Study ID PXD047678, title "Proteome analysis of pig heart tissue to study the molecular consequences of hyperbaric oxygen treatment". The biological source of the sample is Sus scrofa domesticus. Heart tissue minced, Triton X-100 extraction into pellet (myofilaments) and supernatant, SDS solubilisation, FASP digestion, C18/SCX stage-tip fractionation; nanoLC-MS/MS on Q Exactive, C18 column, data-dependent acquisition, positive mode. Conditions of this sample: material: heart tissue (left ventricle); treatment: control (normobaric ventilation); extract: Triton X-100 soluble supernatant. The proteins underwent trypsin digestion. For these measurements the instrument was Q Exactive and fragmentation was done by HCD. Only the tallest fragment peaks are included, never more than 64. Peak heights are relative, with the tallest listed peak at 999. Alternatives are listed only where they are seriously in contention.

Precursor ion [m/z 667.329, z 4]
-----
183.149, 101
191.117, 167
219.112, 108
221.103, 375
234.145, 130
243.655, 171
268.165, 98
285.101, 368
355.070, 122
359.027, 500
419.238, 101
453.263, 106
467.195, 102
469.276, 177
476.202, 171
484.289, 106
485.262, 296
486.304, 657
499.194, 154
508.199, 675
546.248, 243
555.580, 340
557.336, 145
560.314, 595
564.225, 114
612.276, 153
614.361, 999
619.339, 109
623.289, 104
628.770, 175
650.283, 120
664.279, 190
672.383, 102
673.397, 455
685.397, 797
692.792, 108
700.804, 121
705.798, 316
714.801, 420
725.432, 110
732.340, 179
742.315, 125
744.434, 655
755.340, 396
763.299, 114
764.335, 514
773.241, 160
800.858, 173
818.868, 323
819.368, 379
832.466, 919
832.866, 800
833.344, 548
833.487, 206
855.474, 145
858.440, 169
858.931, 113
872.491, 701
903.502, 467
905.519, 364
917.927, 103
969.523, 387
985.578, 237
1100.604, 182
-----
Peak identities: y4 486.304; y4(2+) 243.655; y5 557.336; y6 614.361; y7 685.397; y8 832.466; y9 903.502; b4 564.225; b11(2+) 664.279; b12(2+) 714.801; b13(2+) 764.335; b14(2+) 832.866; b14(3+) 555.580; b16(2+) 917.927; b16(3+) 612.276; y4-NH3 469.276; b12-H2O(2+) 705.798; b13-H2O(2+) 755.340; AF-CO internal 191.117; AF internal 219.112
Best hit: C[Pyro-carbamidomethyl]TYRPVM[Oxidation]EGPHTVHVAFAGAPITR
How sure: long shot, 35%
Lower-ranked matches: none of these (likely, 65%)